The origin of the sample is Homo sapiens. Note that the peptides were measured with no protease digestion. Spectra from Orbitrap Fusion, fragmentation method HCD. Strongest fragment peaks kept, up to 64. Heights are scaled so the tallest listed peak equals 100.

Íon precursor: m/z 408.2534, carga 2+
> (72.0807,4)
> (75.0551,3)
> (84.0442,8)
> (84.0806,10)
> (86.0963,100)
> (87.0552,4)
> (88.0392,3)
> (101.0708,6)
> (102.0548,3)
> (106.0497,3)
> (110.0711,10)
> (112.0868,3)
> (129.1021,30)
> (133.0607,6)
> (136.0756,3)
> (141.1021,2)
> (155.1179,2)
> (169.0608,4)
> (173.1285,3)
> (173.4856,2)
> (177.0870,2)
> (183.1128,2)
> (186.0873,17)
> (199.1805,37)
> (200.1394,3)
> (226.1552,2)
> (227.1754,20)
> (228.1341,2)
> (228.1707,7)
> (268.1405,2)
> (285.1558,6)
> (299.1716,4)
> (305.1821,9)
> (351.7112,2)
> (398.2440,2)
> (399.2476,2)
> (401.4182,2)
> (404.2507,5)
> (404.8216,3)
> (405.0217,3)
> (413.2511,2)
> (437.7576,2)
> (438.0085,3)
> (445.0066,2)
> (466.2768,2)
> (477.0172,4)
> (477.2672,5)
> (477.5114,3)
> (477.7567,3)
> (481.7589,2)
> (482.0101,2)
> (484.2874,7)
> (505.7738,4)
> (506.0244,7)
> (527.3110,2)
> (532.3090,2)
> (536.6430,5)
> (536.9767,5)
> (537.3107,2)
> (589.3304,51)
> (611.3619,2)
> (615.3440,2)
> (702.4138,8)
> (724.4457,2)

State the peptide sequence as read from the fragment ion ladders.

Precursor (2+) at m/z 408.2534: neutral mass 814.492 Da.

y fragments, read from the C-terminus, starting with one water and one proton (19.018):
y1 106.0497: +87.0319 = S
y2 177.0870: +71.0373 = A
y3 305.1821: +128.0951 = K
y4 404.2507: +99.0686 = V
y5 532.3090: +128.0583 = Q
y6 589.3304: +57.0214 = G
y7 702.4138: +113.0834 = L/I
Spacing between the final y ion and MH+: 113.09 = L/I

The sequence assigned to this spectrum is LLGQVKAS, and its computed mass is 814.491 Da. The mass differences alone cannot distinguish L from I.

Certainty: 90%
Alternatives: LLNGLKAS (confidence 5%)
Fragment assignments (top candidate):
m/z 72.0807: Imm-V
m/z 84.0442: Imm-Q-NH3
m/z 84.0806: Imm-K-NH3
m/z 86.0963: Imm-L/I
m/z 88.0392: y1-H2O
m/z 101.0708: Imm-Q
m/z 106.0497: y1
m/z 177.0870: y2
m/z 186.0873: int(GQ)
m/z 199.1805: a2
m/z 200.1394: int(KA)
m/z 227.1754: b2
m/z 228.1341: int(QV)
m/z 228.1707: int(VK)
m/z 285.1558: int(GQV)
m/z 299.1716: int(LGQ)
m/z 305.1821: y3
m/z 351.7112: y7++
m/z 399.2476: p-H2O++
m/z 404.2507: y4
m/z 413.2511: int(GQVK)
m/z 532.3090: y5
m/z 589.3304: y6
m/z 702.4138: y7